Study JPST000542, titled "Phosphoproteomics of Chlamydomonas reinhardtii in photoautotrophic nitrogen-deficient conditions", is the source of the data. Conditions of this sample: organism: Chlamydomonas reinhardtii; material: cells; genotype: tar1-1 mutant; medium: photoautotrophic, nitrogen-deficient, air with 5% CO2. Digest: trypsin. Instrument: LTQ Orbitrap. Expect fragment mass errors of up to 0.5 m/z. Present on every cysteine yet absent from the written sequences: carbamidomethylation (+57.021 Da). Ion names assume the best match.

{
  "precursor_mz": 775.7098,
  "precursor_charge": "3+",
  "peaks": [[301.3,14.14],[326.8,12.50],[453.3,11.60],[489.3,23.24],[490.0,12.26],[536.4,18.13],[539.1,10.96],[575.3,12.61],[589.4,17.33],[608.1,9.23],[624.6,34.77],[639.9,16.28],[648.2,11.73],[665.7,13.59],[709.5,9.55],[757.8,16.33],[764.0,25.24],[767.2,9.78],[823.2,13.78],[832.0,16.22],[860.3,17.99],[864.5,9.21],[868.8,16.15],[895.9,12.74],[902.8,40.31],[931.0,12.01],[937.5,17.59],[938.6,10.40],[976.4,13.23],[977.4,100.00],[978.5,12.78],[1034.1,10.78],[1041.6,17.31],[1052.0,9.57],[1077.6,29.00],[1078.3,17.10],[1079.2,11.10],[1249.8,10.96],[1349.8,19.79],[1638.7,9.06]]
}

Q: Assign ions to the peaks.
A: y3 +T[Phospho]PR 453.3; y5(2+) +QA 326.8; y6 +D 767.2; y8 +PL 977.4; y8(2+) 489.3; y9 +T 1078.3; y15(2+) 860.3; y16(2+) +A 895.9; y18(2+) +EY 1041.6; b4 536.4; b9 1077.6; b10(2+) +A 575.3; b11(2+) +V 624.6; y10(2+) or b5-H2O 589.4; y9 iso1 1079.2

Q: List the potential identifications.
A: DQEYAPLLFAVTPLDQAT[Phospho]PR, probability 99%

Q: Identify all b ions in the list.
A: b4, b9, b10 and b11.

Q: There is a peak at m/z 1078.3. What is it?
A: The identity of the m/z 1078.3 peak is y9: the last 9 residues (TPLDQATPR), charge 1+.

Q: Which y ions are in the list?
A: y3, y5, y6, y8, y9, y15, y16 and y18.

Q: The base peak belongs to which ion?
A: m/z 977.4 is y8: the last 8 residues (PLDQATPR), charge 1+.